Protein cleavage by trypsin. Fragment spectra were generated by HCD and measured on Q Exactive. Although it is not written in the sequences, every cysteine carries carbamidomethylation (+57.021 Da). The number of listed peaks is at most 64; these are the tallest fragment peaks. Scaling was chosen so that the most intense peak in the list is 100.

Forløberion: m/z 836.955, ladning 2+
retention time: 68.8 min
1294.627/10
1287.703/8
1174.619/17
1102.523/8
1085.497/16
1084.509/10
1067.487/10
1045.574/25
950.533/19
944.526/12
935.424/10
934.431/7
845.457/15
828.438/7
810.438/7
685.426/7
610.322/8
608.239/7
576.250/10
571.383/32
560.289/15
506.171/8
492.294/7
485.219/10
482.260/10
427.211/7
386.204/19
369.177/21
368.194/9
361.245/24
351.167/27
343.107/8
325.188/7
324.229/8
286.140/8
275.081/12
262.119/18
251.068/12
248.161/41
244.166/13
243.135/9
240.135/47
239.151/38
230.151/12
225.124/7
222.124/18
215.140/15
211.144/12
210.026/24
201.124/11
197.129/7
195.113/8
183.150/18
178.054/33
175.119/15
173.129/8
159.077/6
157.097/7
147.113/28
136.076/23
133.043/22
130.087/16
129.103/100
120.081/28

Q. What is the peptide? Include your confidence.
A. {"QKELESICNPIITK": "99%"}

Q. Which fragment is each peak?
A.
m/z 129.103: y(1)-H2O+
m/z 130.087: y(1)-NH3+
m/z 133.043: imm. C(cam)
m/z 147.113: y(1)+
m/z 173.129: internal-SI-CO
m/z 183.150: internal-PI-CO
m/z 197.129: internal-IT-H2O
m/z 201.124: internal-SI
m/z 211.144: internal-PI
m/z 215.140: internal-IT
m/z 225.124: internal-EL-H2O
m/z 230.151: y(2)-H2O+
m/z 239.151: b(2)-H2O+
m/z 240.135: b(2)-NH3+
m/z 243.135: internal-EL
m/z 248.161: y(2)+
m/z 275.081: internal-CN
m/z 324.229: internal-PII
m/z 325.188: internal-NPI
m/z 361.245: y(3)+
m/z 368.194: b(3)-H2O+
m/z 369.177: b(3)-NH3+
m/z 386.204: b(3)+
m/z 482.260: b(4)-NH3+
m/z 485.219: internal-ICNP
m/z 571.383: y(5)+
m/z 610.322: b(5)-H2O+
m/z 685.426: y(6)+
m/z 810.438: b(7)-H2O+
m/z 845.457: y(7)+
m/z 1045.574: y(9)+
m/z 1084.509: b(9)-H2O+
m/z 1085.497: b(9)-NH3+
m/z 1102.523: b(9)+
m/z 1174.619: y(10)+
m/z 1287.703: y(11)+

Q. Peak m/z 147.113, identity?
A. Peak m/z 147.113 -> y(1)+: the last residue (K), charge 1+.

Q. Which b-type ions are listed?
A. b3 and b9.